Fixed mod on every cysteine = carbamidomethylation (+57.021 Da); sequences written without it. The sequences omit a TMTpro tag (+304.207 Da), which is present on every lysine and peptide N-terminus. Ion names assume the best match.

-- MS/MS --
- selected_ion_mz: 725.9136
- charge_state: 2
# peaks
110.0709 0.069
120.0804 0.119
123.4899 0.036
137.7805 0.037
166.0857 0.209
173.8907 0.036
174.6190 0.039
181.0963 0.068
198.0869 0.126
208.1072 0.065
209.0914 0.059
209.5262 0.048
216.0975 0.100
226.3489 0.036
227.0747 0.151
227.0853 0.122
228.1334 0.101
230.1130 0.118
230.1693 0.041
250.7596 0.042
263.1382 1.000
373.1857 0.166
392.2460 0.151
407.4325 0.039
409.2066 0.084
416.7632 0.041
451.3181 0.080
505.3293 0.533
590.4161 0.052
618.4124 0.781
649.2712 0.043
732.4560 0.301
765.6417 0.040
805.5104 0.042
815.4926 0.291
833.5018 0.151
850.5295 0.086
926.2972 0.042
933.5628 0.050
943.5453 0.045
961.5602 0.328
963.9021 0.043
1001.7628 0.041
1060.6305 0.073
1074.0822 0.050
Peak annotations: 120.0804 (imm. F); 166.0857 (y1); 198.0869 (internal NT-H2O); 216.0975 (internal NT); 228.1334 (internal IN); 230.1130 (internal TQ); 263.1382 (y2); 373.1857 (y3-H2O); 392.2460 (b1); 505.3293 (b2); 590.4161 (a3); 618.4124 (b3); 732.4560 (b4); 805.5104 (a5); 815.4926 (b5-H2O); 833.5018 (b5); 933.5628 (a6); 943.5453 (b6-H2O); 961.5602 (b6); 1060.6305 (b7)
Rank 1: SLINTQVQPF (99%)
Theoretical neutral mass: 1449.8152 Da
Precursor mass error: -1.8 ppm
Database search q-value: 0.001
Measured neutral mass: 1449.813 Da
Specificity: one end was not made by the enzyme

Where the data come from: For digestion, trypsin was used. Spectra were acquired on Orbitrap Exploris 480. Charge deconvolution was applied to those fragments whose charge was readable.